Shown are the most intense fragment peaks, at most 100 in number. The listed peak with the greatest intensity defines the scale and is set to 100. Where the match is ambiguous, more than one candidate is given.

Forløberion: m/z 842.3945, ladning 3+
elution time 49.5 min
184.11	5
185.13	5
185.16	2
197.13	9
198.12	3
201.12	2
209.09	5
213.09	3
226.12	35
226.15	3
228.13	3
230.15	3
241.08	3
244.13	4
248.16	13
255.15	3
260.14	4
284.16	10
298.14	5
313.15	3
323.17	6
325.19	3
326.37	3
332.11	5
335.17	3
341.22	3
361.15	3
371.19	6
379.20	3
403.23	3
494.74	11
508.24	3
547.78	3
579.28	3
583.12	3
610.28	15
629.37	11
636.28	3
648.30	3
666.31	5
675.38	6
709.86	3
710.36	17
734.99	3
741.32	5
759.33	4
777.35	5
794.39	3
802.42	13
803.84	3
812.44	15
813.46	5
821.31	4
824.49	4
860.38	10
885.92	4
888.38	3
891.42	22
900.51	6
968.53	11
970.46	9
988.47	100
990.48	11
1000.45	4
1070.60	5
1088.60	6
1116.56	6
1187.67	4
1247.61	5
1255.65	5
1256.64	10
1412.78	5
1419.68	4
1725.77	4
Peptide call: DKPVSSWSDEFMKPPQSAEMTK
Confidence in the match: 99%
Other candidates: n/a
Theoretical neutral mass: 2524.1614 Da | Precursor error: +0.1 ppm | Backbone bonds with an ion: 11 of 21
Annotated peaks: y9 at 988.47, b2-H2O at 226.12, y8 at 891.42, internal-PPQSAE at 610.28, y2 at 248.16, y9++ at 494.74, internal-PVS at 284.16, internal-PV at 197.13, y9-H2O at 970.46, b3-H2O at 323.17, internal-PVSS at 371.19, y10 at 1116.56, y7-NH3 at 777.35, y11 at 1247.61, internal-SDE at 332.11, y6 at 666.31, b18-H2O++ at 1000.45, b2 at 244.13, y15 at 1725.77, internal-MK at 260.14, y3 at 379.20, y5 at 579.28, internal-PQS at 313.15, y6-H2O at 648.30, y4 at 508.24, internal-KP at 226.15, internal-SSW at 361.15, y2-H2O at 230.15

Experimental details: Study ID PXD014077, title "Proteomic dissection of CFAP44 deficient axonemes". Sample from Leishmania mexicana MHOM/GT/2001/U1103. The study asks how loss of the axonemal protein CFAP44 changes the protein composition of the Leishmania mexicana flagellar axoneme. Flagellar skeletons were purified from CFAP44 knockout promastigotes and the parental Cas9 T7 line and compared by label-free quantitative proteomics. Enzyme: trypsin. The fragmentation method was HCD, and the measurements were made on Q Exactive.